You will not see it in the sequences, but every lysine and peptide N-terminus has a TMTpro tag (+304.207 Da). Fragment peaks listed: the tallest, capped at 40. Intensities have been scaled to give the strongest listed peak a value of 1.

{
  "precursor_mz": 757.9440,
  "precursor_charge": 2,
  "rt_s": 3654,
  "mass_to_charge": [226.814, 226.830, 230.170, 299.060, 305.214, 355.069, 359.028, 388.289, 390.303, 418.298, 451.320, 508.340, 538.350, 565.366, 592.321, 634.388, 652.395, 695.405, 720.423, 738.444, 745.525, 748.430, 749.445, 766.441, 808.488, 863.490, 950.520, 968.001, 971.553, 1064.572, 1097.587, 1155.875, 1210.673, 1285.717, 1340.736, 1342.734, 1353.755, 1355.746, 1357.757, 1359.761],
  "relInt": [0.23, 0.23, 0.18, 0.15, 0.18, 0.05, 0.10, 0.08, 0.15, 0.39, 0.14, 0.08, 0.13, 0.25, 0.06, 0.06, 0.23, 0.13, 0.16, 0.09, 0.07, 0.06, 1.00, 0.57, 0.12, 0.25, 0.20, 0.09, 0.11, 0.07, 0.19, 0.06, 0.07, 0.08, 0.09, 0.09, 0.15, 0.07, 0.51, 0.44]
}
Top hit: LFSNPNSK (very high, 99%)
Mods: only the fixed ones
Error: -1.0 ppm
Intensity explained: 54%
Bonds covered: 7 of 7
Order not shown by the fragments: none
Assignments:
whole tag	305.214
a1	390.303
b1	418.298
y1	451.320
y2	538.350
b2	565.366
b3-H2O	634.388
b3	652.395
a4	738.444
b4-H2O	748.430
y4	749.445
b4	766.441
b5	863.490
y6	950.520
b7	1064.572
y7	1097.587

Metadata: Cleaved with trypsin. The peptides were measured on Orbitrap Fusion Lumos.